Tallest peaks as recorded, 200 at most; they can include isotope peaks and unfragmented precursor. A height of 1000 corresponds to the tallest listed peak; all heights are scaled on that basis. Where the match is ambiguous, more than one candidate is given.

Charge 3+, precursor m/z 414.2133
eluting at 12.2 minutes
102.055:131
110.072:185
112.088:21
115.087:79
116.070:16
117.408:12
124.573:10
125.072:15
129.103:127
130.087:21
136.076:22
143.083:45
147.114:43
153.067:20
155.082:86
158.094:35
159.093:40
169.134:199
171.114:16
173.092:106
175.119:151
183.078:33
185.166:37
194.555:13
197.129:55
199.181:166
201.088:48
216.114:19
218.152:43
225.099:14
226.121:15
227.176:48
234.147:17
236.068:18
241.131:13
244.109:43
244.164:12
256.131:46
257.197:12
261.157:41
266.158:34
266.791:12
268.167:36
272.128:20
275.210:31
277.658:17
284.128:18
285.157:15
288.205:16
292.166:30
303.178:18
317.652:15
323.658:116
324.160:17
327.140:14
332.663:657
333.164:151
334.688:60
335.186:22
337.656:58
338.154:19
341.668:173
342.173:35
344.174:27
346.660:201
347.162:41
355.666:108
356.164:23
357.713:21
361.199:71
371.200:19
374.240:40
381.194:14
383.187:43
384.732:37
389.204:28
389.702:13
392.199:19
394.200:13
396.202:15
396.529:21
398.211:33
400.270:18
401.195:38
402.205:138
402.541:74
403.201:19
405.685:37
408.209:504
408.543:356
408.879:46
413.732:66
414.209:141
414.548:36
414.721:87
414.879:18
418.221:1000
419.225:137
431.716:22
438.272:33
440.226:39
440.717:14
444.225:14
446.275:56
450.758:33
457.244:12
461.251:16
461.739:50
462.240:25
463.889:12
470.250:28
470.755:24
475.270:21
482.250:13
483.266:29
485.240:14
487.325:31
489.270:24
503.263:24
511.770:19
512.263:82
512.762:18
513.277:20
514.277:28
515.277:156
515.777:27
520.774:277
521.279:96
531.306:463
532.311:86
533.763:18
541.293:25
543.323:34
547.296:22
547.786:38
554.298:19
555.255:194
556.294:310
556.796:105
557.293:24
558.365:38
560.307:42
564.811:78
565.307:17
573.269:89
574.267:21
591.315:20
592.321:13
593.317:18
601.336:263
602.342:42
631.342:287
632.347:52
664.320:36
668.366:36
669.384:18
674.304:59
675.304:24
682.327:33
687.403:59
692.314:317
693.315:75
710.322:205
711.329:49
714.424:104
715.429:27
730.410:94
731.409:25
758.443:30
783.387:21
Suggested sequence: EATRDHLGWR, 99%
Modifications: none; Chemical formula: C53H81N19O16; Calculated mass: 1239.6109 Da; Precursor error: +5.8 ppm; Intensity explained: 55%; Source protein: Peptidase, M16 family, putative (DVU_2379, Q729H2); Taxon: Nitratidesulfovibrio vulgaris; Neutral mass: 1239.618 Da; Residues whose order the peaks leave open: none
Peak annotations:
m/z 102.055: a1
m/z 110.072: imm H
m/z 112.088: imm R-NH3
m/z 158.094: y1-NH3
m/z 159.093: imm W
m/z 171.114: int. LG
m/z 173.092: a2
m/z 175.119: y1
m/z 183.078: b2-H2O
m/z 201.088: b2
m/z 216.114: int. GW-CO
m/z 244.109: int. GW
m/z 266.158: y4++
m/z 284.128: b3-H2O
m/z 334.688: y5++
m/z 335.186: y5++ 13C
m/z 344.174: y2-NH3
m/z 346.660: b6-H2O++
m/z 347.162: b6-H2O++ 13C
m/z 355.666: b6++
m/z 356.164: b6++ 13C
m/z 361.199: y2
m/z 371.200: y9+++
m/z 392.199: y6++
m/z 401.195: y3-NH3
m/z 403.201: b7-H2O++
m/z 408.209: prec-H2O+++
m/z 408.543: prec-H2O+++ 13C
m/z 408.879: prec-H2O+++ 13C2
m/z 414.209: prec+++
m/z 418.221: y3
m/z 419.225: y3 13C
m/z 431.716: b8-H2O++
m/z 440.226: b4-H2O
m/z 440.717: b8++
m/z 444.225: int. ATRD
m/z 461.739: y7-NH3++
m/z 462.240: y7-NH3++ 13C
m/z 470.250: y7++
m/z 470.755: y7++ 13C
m/z 511.770: y8-H2O++
m/z 512.263: y8-NH3++
m/z 512.762: y8-NH3++ 13C
m/z 514.277: y4-NH3
m/z 520.774: y8++
m/z 521.279: y8++ 13C
m/z 531.306: y4
m/z 532.311: y4 13C
m/z 533.763: b9++
m/z 547.786: y9-NH3++
m/z 555.255: b5-H2O
m/z 556.294: y9++
m/z 556.796: y9++ 13C
m/z 557.293: y9++ 13C2
m/z 573.269: b5
m/z 574.267: b5 13C
m/z 668.366: y5
m/z 682.327: a6
m/z 692.314: b6-H2O
m/z 693.315: b6-H2O 13C
m/z 710.322: b6
m/z 711.329: b6 13C
m/z 783.387: y6

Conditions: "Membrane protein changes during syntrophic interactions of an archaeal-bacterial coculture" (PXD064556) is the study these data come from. Organisms in this study: Nitratidesulfovibrio vulgaris str. Hildenborough and Methanococcus maripaludis S2. Experimental condition: material: whole cells; medium: CCMA medium, anaerobic, 37 °C; time: stationary phase. The protein sample was treated with trypsin for digestion. Mass spectrometer Orbitrap Exploris 480, fragmentation HCD.